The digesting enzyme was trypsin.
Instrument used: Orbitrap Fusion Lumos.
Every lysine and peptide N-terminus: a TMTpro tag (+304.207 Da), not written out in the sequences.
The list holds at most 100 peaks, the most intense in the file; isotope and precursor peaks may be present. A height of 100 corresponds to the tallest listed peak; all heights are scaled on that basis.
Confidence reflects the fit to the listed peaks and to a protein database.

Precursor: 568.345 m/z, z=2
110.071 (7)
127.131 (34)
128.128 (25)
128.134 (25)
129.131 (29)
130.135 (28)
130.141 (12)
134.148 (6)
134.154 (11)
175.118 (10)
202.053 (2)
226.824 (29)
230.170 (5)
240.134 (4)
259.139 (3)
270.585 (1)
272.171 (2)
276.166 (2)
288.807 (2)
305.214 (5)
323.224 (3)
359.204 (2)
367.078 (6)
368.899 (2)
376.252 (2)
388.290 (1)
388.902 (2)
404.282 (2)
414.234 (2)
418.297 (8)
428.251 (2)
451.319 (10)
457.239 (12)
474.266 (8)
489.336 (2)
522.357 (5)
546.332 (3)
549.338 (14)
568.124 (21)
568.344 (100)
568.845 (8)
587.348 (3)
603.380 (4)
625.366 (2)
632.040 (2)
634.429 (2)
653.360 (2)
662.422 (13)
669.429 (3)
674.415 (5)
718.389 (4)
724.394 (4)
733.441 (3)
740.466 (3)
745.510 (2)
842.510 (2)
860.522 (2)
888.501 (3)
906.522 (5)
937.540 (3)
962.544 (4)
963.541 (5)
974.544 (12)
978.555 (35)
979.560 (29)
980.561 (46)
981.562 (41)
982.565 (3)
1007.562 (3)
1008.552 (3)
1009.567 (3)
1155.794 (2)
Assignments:
prec^2	568.344
reporter	127.131
reporter	129.131
reporter	130.135
reporter	128.128
reporter	128.134
b2	549.338
b3	662.422
reporter	130.141
y4-NH3	457.239
reporter	134.154
y1	175.118
b1	418.297
prec^2 iso1	568.845
y4	474.266
reporter	134.148
cleaved tag	305.214
y6	718.389
y5	587.348
y2-NH3	259.139
b5	860.522
a3	634.429
y2	276.166
b5-H2O	842.510
y3-H2O	359.204
Top hit: LMLPTTR (98%)
PTMs: only the fixed ones; Formula: C44[13C]7H91N11[15N]2O13S; Calculated monoisotopic mass: 1134.6756 Da; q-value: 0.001